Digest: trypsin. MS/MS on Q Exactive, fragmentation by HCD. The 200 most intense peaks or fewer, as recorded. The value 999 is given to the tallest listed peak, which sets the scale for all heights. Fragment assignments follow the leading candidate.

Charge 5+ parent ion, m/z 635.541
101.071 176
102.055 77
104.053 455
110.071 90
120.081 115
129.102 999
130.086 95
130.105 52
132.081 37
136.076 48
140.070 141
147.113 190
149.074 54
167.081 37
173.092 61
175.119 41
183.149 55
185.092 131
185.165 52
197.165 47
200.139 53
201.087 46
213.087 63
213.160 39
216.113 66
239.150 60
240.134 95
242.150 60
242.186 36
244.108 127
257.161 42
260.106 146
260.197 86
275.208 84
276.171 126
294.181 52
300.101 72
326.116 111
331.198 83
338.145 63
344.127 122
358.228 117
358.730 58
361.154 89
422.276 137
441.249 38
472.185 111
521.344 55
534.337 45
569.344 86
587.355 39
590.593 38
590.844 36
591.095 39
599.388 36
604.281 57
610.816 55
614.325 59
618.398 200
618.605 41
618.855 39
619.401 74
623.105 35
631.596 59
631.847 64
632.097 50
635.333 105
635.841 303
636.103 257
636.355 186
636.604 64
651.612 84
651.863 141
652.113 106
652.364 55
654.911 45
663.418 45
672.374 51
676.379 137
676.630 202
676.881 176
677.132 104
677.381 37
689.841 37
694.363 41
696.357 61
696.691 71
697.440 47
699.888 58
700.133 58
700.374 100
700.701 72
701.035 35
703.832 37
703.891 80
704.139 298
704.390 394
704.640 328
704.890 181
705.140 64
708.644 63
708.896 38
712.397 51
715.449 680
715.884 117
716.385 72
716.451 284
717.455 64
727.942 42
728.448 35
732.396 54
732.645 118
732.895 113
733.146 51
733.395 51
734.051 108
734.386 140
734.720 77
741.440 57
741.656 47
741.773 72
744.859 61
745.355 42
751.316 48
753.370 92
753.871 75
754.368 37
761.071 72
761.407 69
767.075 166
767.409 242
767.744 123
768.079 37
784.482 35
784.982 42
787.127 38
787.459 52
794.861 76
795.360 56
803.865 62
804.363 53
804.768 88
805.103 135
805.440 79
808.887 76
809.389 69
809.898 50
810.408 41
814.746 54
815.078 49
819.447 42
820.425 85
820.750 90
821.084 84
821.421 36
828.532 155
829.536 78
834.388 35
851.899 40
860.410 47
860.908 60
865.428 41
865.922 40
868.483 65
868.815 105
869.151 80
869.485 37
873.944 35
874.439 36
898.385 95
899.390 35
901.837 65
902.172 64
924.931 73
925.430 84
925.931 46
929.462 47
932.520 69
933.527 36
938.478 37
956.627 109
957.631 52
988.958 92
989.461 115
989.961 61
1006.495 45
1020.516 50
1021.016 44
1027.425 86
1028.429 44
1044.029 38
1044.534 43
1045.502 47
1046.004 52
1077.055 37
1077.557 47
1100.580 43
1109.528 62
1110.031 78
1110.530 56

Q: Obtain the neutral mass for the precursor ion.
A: Multiplying (m/z − 1.00728) by 5 gives a neutral mass of 3172.669 Da.

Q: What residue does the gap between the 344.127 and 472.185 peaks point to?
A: Between the peaks lies a gap of 128.058, matching glutamine (Q), for which the residue mass is 128.059.

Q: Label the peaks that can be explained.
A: 147.11 -> y1, 275.21 -> y2, 422.28 -> y3, 521.34 -> y4, 618.40 -> y5, 715.45 -> y6, 358.23 -> y6++, 828.53 -> y7, 956.63 -> y8, 599.39 -> y10++, 663.42 -> y11++, 727.94 -> y12++, 784.48 -> y13++, 741.44 -> y19+++, 787.13 -> y20+++, 868.48 -> y22+++, 213.09 -> b2, 344.13 -> b3, 472.19 -> b4, 803.87 -> b14++, 860.41 -> b15++, 924.93 -> b16++, 988.96 -> b17++, 1045.50 -> b18++, 1109.53 -> b19++, 129.10 -> y1-H2O, 130.09 -> y1-NH3, 534.34 -> y9-NH3++, 654.91 -> y11-NH3++, 326.12 -> b3-H2O, 794.86 -> b14-H2O++, 851.90 -> b15-NH3++, 185.09 -> a2, 294.18 -> internal PPV, 338.15 -> internal EHA, 361.15 -> internal TMQ, 441.25 -> internal PPVF, 569.34 -> internal PPVFK, 101.07 -> imm(Q), 102.06 -> imm(E), 104.05 -> imm(M), 110.07 -> imm(H), 120.08 -> imm(F), 130.11 -> y1-H2O isotope, 358.73 -> y6++ isotope, 619.40 -> y5 isotope, 716.45 -> y6 isotope, 717.46 -> y6 2nd isotope, 728.45 -> y12++ isotope, 741.77 -> y19+++ isotope, 784.98 -> y13++ isotope, 787.46 -> y20+++ isotope, 795.36 -> b14-H2O++ isotope, 804.36 -> b14++ isotope, 829.54 -> y7 isotope, 860.91 -> b15++ isotope, 868.82 -> y22+++ isotope, 869.15 -> y22+++ 2nd isotope, 869.49 -> y22+++ 3rd isotope, 925.43 -> b16++ isotope, 925.93 -> b16++ 2nd isotope, 957.63 -> y8 isotope, 989.46 -> b17++ isotope, 989.96 -> b17++ 2nd isotope, 1046.00 -> b18++ isotope, 1110.03 -> b19++ isotope, 1110.53 -> b19++ 2nd isotope

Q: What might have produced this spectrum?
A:
* [-17.0265]-QTMQVDEHARPQTTLEQLQKLPPVFKK (confidence 0.99)
Probably co-isolated: GWEFM[+15.9949]WNER, 2+, precursor 635.77. Ions: 175.12 -> y1, 244.11 -> b2, 604.28 -> y4, 751.32 -> y5, 898.39 -> y6, 1027.43 -> y7